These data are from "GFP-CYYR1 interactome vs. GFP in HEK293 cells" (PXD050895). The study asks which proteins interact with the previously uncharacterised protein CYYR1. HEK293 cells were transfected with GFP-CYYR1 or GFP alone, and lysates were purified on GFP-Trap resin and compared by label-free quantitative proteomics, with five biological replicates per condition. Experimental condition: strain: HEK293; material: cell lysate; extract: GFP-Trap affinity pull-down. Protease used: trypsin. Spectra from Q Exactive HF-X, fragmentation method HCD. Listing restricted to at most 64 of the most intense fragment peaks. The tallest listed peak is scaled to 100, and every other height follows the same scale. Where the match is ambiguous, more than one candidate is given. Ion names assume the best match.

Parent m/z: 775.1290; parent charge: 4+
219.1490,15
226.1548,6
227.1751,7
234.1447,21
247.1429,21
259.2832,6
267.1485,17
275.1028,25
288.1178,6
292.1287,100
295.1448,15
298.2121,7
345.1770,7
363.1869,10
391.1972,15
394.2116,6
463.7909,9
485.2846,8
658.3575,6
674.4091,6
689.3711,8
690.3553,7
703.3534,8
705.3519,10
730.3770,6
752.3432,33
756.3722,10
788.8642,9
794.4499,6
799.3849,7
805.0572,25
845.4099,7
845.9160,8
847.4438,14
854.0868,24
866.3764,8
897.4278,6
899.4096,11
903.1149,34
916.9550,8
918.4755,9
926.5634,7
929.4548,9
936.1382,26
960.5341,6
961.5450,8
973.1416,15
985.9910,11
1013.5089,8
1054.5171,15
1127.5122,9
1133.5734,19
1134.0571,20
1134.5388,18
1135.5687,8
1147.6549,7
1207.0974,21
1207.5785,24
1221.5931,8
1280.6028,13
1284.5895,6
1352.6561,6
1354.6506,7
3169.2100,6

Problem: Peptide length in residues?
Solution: 26 residues long.

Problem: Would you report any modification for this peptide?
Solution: No reportable modification.

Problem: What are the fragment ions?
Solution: 234.1447 [y2 +SK], 363.1869 [y3 +E], 752.3432 [y6 +PYE], 899.4096 [y7 +F], 1352.6561 [y11], 705.3519 [y12^2+ +G], 1054.5171 [y18^2+], 703.3534 [y18^3+], 1133.5734 [y20^2+ +GT], 1207.0974 [y21^2+ +F], 805.0572 [y21^3+], 1280.6028 [y22^2+ +F], 854.0868 [y22^3+], 903.1149 [y23^3+ +F], 936.1382 [y24^3+ +V], 292.1287 [b2 +YQ], 391.1972 [b3 +V], 1127.5122 [b9], 985.9910 [b17^2+], 345.1770 [y3-H2O], 275.1028 [b2-NH3], 219.1490 [VF-CO internal], 226.1548 [PK internal], 247.1429 [VF internal], 267.1485 [FF-CO internal], 295.1448 [FF internal], 394.2116 [VFF internal]

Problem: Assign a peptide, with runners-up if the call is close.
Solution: YQVFFFGTHETAFLGPKDLFPYEESK 99%